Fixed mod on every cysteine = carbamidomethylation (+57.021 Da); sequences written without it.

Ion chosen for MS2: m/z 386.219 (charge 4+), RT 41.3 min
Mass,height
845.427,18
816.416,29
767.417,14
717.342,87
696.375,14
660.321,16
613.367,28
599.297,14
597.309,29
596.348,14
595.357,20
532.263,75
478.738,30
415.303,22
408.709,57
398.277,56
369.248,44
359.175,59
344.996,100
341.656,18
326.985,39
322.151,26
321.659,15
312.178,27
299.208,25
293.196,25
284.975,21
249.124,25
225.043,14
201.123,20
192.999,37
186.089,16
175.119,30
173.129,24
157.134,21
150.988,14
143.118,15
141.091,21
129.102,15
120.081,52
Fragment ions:
717.342: y6
532.263: y4
359.175: y6 2+
408.709: y7 2+
398.277: b4
175.119: y1
816.416: y7
613.367: b6
312.178: y2
322.151: y5-NH3 2+
299.208: b3
173.129: int SI-CO
201.123: int SI
595.357: b6-H2O
660.321: y5
186.089: int GQ
Putative peptide: KGIVQSIVGQGYHR
P(correct): 0.99
Molecular formula: C68H112N22O19 | Matched intensity: 48% | Cleavages seen: 9 of 13 | Neutral mass: 1540.847 Da | Residues the ladder does not order: K1-I3, Q5-S6, G11-Y12

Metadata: Sample: Homo sapiens. Digestion protease: trypsin. Fragmentation technique: HCD.